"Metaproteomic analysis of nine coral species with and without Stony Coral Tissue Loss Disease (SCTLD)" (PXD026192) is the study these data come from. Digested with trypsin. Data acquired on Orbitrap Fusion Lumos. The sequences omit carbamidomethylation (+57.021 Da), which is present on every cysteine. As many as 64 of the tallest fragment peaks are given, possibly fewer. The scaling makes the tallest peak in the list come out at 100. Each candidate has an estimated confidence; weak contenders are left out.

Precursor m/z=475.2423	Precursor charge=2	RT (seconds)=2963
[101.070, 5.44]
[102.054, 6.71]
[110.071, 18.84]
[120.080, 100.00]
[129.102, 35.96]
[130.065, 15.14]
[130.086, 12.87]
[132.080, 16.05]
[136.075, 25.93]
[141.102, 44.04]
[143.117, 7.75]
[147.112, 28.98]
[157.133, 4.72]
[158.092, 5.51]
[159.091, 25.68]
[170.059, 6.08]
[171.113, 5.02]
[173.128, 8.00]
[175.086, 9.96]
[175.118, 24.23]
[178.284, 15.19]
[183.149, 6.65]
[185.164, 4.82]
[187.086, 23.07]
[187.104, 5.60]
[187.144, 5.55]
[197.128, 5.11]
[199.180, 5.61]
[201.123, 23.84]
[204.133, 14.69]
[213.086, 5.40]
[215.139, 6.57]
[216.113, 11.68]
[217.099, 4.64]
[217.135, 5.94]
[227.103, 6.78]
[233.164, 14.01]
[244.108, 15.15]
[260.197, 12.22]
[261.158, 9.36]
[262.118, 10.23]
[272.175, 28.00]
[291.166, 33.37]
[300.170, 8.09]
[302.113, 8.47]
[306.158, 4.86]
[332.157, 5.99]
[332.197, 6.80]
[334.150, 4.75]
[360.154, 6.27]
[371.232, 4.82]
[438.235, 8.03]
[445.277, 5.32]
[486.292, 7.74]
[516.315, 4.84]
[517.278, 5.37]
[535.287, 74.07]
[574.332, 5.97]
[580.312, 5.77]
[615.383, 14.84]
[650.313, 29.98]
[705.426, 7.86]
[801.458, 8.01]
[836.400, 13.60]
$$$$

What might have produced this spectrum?
1. LWDPFSGK	0.99

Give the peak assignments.
y1 at 147.112, y2 at 204.133, y3 at 291.166, y4 at 438.235, y5 at 535.287, y6 at 650.313, y7 at 836.400, b2 at 300.170, y1-H2O at 129.102, y1-NH3 at 130.086, y5-H2O at 517.278, a2 at 272.175, DP internal at 213.086, WD internal at 302.113, PFS internal at 332.157, DPF internal at 360.154, immonium F at 120.080, immonium W at 159.091

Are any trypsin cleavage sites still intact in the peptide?
Missed cleavages: none.

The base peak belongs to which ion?
m/z 120.080 corresponds to immonium F, i.e. the immonium ion of phenylalanine.